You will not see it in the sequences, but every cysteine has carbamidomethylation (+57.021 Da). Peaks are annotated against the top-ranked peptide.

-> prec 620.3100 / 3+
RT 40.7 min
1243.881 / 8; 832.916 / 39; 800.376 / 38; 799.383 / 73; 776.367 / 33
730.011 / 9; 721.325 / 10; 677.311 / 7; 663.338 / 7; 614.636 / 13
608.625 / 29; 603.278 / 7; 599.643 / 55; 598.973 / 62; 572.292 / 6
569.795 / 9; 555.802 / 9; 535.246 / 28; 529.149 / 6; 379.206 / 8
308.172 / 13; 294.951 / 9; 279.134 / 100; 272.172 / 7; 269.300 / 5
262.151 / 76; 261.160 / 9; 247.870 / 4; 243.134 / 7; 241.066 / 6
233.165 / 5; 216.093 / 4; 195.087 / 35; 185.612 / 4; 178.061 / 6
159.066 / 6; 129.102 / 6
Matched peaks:
m/z 262.151: y2 +SR
m/z 535.246: y5 +GTD
m/z 721.325: y6 +W
m/z 776.367: y13^2
m/z 832.916: y14^2 +L
m/z 195.087: b2 +GH
m/z 308.172: b3 +L
m/z 379.206: b4 +A
m/z 569.795: b10^2
m/z 799.383: b14^2
m/z 598.973: prec-CH4SO^3
Hits:
- GHLAKIYAM[+15.9949]HWGTDSR - 90%
Modified residues: oxidation on M9; Formula: C82H123N25O23S; Monoisotopic mass: 1857.8944 Da; Matched intensity: 51%; Backbone bonds with an ion: 6 of 15; Measured neutral mass: 1857.908 Da

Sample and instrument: Source organism: Homo sapiens. Peptides were produced with trypsin as the protease. Fragmentation | HCD.